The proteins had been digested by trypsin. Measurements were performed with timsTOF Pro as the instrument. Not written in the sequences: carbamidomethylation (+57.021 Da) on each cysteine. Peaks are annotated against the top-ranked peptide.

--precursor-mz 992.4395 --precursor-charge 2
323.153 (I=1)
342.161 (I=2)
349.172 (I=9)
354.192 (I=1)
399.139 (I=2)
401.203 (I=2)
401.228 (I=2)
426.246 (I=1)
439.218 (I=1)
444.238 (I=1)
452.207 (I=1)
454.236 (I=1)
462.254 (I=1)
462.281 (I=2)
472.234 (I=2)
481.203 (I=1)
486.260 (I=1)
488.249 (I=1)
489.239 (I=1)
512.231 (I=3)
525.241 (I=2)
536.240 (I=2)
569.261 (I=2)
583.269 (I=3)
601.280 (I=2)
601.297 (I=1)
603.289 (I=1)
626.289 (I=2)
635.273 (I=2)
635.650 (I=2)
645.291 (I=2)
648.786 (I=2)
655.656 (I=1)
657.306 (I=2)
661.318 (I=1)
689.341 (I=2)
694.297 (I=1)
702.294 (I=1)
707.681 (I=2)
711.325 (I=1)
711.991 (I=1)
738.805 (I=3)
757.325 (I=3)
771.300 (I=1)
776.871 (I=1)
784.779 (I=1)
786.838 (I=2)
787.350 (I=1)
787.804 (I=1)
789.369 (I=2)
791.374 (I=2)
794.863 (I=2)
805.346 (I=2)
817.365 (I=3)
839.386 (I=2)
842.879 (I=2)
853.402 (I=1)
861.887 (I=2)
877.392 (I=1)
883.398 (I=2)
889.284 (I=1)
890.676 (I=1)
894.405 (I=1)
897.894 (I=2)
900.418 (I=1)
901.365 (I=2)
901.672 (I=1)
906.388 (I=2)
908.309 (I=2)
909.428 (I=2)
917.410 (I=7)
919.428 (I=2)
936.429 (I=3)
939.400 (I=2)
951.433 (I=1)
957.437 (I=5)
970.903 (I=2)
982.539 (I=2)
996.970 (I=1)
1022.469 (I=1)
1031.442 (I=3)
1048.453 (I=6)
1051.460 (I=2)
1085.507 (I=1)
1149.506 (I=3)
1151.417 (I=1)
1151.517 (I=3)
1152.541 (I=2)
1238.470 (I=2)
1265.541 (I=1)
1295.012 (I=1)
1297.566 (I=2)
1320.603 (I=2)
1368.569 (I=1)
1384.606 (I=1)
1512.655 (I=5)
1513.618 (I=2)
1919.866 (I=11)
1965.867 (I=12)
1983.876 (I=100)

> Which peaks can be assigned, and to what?
* 349.172 = y3
* 462.254 = y4
* 917.410 = y8
* 1048.453 = y9
* 1149.506 = y10
* 648.786 = y11++
* 1512.655 = y13
* 472.234 = b5
* 601.280 = b6
* 936.429 = b9
* 861.887 = b16++
* 444.238 = y4-H2O
* 1031.442 = y9-NH3
* 1085.507 = y10-CH4SO
* 883.398 = y16-H2O++
* 454.236 = b5-H2O
* 583.269 = b6-H2O
* 817.365 = b8-H2O
* 1983.876 = p

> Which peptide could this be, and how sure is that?
AETGLESFTMGM[Oxidation]NHLSDK
ID confidence: 95%

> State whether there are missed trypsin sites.
There are none.

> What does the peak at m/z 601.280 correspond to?
The signal at m/z 601.280 is annotated b6: the first 6 residues (AETGLE), charge 1+.